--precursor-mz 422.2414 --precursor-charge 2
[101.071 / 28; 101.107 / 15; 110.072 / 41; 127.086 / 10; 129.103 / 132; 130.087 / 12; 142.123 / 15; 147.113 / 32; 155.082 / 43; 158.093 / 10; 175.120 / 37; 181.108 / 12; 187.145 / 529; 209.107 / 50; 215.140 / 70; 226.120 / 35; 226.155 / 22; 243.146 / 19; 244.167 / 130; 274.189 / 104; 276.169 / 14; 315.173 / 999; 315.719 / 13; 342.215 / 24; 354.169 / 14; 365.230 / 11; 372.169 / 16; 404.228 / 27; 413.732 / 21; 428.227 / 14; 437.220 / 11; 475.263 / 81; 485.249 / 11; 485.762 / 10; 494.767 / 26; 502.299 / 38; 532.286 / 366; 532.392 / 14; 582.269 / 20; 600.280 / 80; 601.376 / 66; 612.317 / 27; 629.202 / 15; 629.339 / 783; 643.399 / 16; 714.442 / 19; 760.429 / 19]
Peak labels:
175.120	y1
276.169	y2
404.228	y3
475.263	y4
532.286	y5
629.339	y6
315.173	y6(2+)
215.140	b2
158.093	y1-17
612.317	y6-17
187.145	a2
127.086	internal PG-28
155.082	internal PG
226.120	internal PGA
101.071	Q immonium
Proposed sequence: TIPGAQTR (0.99)
Mods: none
Chemical formula: C35H62N12O12
Explained intensity: 75%
Bonds covered: 6 of 7
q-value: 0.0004
Precursor neutral mass: 842.468 Da
Order taken from the database: T1-I2

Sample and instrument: Species listed for the study: Nitratidesulfovibrio vulgaris str. Hildenborough and Methanococcus maripaludis S2. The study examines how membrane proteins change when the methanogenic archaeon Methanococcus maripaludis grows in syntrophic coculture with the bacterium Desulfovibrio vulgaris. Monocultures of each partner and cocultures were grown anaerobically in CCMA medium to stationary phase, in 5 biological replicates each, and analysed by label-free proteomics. Protein digestion was performed with trypsin. The spectra come from Orbitrap Exploris 480, and fragmentation was by HCD.